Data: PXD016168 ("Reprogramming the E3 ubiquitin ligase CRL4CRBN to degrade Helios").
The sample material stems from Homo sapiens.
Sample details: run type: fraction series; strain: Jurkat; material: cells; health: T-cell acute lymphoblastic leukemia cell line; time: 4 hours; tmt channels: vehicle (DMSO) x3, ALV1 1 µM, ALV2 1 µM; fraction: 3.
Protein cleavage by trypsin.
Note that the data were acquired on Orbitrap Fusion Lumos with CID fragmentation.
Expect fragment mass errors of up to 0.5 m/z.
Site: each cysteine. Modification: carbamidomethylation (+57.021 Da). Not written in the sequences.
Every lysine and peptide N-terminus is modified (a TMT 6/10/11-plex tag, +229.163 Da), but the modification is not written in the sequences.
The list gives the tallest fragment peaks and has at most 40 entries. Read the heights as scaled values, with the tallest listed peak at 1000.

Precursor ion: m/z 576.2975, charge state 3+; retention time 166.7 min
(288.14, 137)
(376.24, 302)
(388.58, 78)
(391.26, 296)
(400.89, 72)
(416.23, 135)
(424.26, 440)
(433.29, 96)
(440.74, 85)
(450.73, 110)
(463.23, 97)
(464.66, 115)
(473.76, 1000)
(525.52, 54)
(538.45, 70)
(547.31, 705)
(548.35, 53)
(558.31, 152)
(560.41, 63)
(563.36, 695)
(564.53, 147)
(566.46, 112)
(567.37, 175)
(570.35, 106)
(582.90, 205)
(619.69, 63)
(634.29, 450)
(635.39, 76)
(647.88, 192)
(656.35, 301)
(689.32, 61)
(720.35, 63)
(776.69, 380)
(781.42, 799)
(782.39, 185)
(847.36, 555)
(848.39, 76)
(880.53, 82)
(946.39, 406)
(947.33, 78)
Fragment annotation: 288.14 = y2; 416.23 = y3; 563.36 = y4; 634.29 = y5; 781.42 = y6; 391.26 = y6(2+); 880.53 = y7; 440.74 = y7(2+); 847.36 = b6; 424.26 = b6(2+); 946.39 = b7; 473.76 = b7(2+); 547.31 = b8(2+); 582.90 = b9(2+); 656.35 = b10(2+); 720.35 = b11(2+); 776.69 = b12(2+); 560.41 = y10-H2O(2+); 464.66 = b7-H2O(2+); 538.45 = b8-H2O(2+); 570.35 = prec-H2O(3+); 564.53 = y4+i; 635.39 = y5+i; 782.39 = y6+i; 848.39 = b6+i; 947.33 = b7+i
ID: DMNADAVFAFQLR 99%
Chemical formula: C74[13C]4H120N19[15N]O22S
Theoretical neutral mass: 1725.8711 Da
Precursor error: -0.3 ppm
From protein: Bifunctional 3'-phosphoadenosine 5'-phosphosulfate synthase 1 (PAPSS1, O43252)
Protein positions: 409-421
Precursor neutral mass: 1725.871 Da
Order not shown by the fragments: D1-A6